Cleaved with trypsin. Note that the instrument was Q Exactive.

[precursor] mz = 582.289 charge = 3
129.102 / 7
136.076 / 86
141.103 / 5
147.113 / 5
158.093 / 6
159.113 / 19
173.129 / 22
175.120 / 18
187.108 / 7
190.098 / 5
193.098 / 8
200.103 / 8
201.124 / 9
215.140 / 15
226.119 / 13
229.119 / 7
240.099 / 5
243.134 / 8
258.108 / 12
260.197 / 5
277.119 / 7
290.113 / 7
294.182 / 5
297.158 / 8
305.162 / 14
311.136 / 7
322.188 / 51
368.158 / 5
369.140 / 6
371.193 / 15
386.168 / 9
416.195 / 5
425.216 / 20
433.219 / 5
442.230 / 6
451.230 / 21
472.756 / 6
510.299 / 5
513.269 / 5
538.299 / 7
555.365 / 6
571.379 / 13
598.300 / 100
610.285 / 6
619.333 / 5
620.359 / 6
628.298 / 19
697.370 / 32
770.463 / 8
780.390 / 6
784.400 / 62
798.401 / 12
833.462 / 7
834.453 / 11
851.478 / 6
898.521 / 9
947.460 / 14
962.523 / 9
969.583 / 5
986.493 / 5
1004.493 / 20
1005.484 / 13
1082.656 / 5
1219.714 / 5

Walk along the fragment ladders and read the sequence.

Converting the precursor at m/z 582.289 (3+) to neutral mass gives 1743.845 Da.

y ladder, starting at 19.018 for water plus a proton, read from the C-terminus:
y1 175.120: +156.102 = R
y2 322.188: +147.068 = F
y3 451.230: +129.042 = E
y4 598.300: +147.070 = F
y5 697.370: +99.070 = V
y6 784.400: +87.030 = S
y7 947.460: +163.060 = Y
y8 1004.493: +57.033 = G
Interval from the last y ion to the full peptide (MH+): 740.36 = residues left unassigned

b ions in order from the N-terminus, measured from a proton (1.007):
b2 243.134: +242.127 = a gap that could be E + L/I, or K + N
b3 371.193: +128.059 = Q
b4 442.230: +71.037 = A
b5 513.269: +71.039 = A
b6 628.298: +115.029 = D
b8 798.401: +170.103 = a gap that could be A + V, or G + L/I

Across the two ladders, b 628.298 to the complement of y 1004.493: 113.07 = L/I

The steps fix [gap 242.127]QAADLGYSVFEFR, where a mass stands for residues that they leave open. L is written for L/I.

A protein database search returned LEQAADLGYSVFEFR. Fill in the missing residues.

The gap of 242.127 is LE, calculated 242.127.
Whole peptide: calculated 1743.847 Da, measured 1743.845.

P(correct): 99%
Assignments: y4 at 598.300; imm. Y at 136.076; y6 at 784.400; y2 at 322.188; y5 at 697.370; y3 at 451.230; y8 at 1004.493; b6 at 628.298; int SV-CO at 159.113; y1 at 175.120; a2 at 215.140; b3 at 371.193; y2-NH3 at 305.162; y7 at 947.460; y3++ at 226.119; b8 at 798.401; int EQ at 258.108; int QAAD at 386.168; int DL-CO at 201.124; b2 at 243.134; int QA at 200.103; int SV at 187.108; int FE at 277.119; int DL at 229.119; b4 at 442.230; b8-H2O at 780.390; y1-NH3 at 158.093; b6-H2O at 610.285; b5 at 513.269; int EQ-H2O at 240.099; y3-H2O at 433.219